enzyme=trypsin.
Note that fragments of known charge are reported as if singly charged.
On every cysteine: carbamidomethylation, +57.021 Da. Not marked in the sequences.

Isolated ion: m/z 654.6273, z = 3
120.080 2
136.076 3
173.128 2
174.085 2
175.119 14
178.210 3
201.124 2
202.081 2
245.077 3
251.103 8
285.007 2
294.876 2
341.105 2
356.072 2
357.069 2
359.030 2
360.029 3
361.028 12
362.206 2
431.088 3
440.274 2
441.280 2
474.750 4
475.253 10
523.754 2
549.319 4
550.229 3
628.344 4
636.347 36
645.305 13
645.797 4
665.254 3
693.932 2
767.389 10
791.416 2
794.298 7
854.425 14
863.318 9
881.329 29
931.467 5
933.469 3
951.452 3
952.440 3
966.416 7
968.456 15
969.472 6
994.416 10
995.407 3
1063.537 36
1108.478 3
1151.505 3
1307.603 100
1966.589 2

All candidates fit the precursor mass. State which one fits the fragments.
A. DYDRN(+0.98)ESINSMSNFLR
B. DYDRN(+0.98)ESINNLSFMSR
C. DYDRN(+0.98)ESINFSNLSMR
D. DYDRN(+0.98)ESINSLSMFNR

It is A, DYDRN(+0.98)ESINSMSNFLR. Matched fragment ions of the b and y series: 11 for A, 8 for B, 8 for C and 9 for D.

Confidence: 98%
Assignments: 120.080 imm F, 136.076 imm Y, 173.128 internal SI-CO, 175.119 y1, 201.124 internal SI, 202.081 internal NS, 245.077 internal N(+0.98)E, 251.103 a2, 549.319 y4, 550.229 b4, 636.347 y5, 665.254 b5, 767.389 y6, 794.298 b6, 854.425 y7, 863.318 b7-H2O, 881.329 b7, 966.416 a8, 968.456 y8, 994.416 b8, 1063.537 y9-H2O